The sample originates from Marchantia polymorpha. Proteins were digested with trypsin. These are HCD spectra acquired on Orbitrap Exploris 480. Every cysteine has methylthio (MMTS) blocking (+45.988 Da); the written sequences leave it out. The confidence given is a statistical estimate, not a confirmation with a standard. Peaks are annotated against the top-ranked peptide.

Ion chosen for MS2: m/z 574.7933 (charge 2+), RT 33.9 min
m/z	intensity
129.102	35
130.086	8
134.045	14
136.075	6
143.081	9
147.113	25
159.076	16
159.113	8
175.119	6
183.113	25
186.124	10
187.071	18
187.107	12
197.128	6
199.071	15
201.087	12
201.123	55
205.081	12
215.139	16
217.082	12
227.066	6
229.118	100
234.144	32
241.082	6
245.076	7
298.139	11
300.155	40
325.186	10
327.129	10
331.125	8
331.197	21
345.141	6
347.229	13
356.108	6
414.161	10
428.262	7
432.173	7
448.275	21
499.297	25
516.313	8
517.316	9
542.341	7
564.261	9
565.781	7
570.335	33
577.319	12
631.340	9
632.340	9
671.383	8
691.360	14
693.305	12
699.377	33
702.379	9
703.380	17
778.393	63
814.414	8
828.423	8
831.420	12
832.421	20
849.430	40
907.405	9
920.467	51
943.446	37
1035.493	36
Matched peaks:
y1 +K	147.113
y2 +S	234.144
y3 +I	347.229
y4 +T	448.275
y5 +E	577.319
y6 +N	691.360
y7 +S	778.393
y8 +A	849.430
y9 +A	920.467
y10 +D	1035.493
b2 +LD	229.118
b3 +A	300.155
y1-H2O	129.102
y1-NH3	130.086
y8-H2O	831.420
a2	201.123
precursor-H2O^2	565.781
int. AA	143.081
int. AS	159.076
int. DA	187.071
int. TI-H2O	197.128
int. TI	215.139
int. NET-H2O	327.129
int. SNE	331.125
int. NET	345.141
int. SNET	432.173
Leading candidate: LDAASNETISK
Match confidence: almost certain
Modifications: none
Chemical formula: C47H81N13O20
Calculated mass: 1147.5721 Da
Explained intensity: 58%
Bond coverage: 10 of 10
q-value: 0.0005
Neutral mass: 1147.572 Da